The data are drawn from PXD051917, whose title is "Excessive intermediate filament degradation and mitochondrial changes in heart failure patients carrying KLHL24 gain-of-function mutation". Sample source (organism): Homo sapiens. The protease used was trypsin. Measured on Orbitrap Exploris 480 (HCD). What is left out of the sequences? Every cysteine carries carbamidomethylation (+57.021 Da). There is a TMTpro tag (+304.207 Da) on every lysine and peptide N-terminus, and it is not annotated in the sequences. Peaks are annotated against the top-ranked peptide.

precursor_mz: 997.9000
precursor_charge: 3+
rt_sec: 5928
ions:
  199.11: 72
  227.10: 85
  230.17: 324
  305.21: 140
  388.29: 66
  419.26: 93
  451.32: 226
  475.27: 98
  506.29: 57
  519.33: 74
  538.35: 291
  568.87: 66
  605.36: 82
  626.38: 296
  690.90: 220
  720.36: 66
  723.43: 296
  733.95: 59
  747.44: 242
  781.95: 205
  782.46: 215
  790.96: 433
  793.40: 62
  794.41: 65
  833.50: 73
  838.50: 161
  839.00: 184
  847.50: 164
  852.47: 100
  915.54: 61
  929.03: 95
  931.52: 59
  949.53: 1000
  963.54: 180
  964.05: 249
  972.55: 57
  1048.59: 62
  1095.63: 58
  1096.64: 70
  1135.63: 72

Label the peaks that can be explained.
y1+ (451.32), y2+ (538.35), y4+ (723.43), y5+ (852.47), y6+ (949.53), y6++ (475.27), y7+ (1048.59), y8+ (1135.63), b1+ (419.26), b2+ (506.29), b3+ (605.36), b4++ (519.33), b5++ (568.87), b6++ (626.38), b7++ (690.90), b8++ (747.44), b9++ (790.96), b10++ (847.50), b11++ (929.03), b12++ (972.55), y6-H2O+ (931.52), b9-H2O++ (781.95), b10-H2O++ (838.50), b12-H2O++ (963.54), internal-PE-CO (199.11), internal-PE (227.10), intact tag (305.21), b9-H2O++ isotope (782.46), b10-H2O++ isotope (839.00), b12-H2O++ isotope (964.05)

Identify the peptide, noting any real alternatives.
NSVKVDELSLYSVPEGQSK - 0.99

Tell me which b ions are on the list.
b1, b2, b3, b4, b5, b6, b7, b8, b9, b10, b11 and b12.

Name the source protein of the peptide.
MICOS complex subunit MIC26 (APOO, Q9BUR5), residues 33 to 51.